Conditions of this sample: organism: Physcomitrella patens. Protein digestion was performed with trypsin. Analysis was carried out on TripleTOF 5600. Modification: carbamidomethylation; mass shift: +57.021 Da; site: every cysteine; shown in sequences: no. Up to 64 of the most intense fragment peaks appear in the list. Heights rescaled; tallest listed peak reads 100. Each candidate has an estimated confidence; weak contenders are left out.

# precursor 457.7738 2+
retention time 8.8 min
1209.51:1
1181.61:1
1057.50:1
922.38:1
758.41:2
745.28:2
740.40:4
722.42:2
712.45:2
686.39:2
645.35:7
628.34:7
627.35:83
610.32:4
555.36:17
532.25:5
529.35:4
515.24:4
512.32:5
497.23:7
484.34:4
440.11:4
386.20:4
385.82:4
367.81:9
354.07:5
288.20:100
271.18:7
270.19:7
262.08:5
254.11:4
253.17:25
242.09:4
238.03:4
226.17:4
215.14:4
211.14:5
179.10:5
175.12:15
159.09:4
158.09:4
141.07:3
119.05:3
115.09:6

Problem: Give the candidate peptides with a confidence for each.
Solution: LRLEDLR, strong

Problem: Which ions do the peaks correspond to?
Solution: 175.12 y1, 253.17 b2-17, 270.19 b2, 271.18 y2-17, 288.20 y2, 386.20 y3-17, 512.32 b4, 515.24 y4-17, 610.32 b5-17, 627.35 b5, 628.34 y5-17, 645.35 y5, 722.42 b6-18

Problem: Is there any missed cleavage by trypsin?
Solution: 1, located after R2.

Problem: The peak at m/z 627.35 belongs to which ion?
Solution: The annotation at m/z 627.35 is b5, which stands for the first 5 residues (LRLED), charge 1+.

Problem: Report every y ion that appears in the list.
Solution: y1, y2 and y5.